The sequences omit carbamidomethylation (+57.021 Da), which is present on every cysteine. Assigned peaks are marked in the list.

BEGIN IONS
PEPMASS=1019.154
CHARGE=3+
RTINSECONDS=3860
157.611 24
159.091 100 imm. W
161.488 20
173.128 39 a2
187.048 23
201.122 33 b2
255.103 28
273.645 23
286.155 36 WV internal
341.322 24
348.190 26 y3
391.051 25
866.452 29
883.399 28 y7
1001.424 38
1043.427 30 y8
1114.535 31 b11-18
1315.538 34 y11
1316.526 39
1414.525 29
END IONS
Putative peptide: SLITGSESDEIPIWVLASNCFCDLSNK, 60%

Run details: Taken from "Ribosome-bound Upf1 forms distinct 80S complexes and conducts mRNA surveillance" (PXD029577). Source species: Saccharomyces cerevisiae. The sample: method: Orbitrap Fusion Lumos, C-terminal FLAG tag dataset. Enzymatic digestion was performed using trypsin.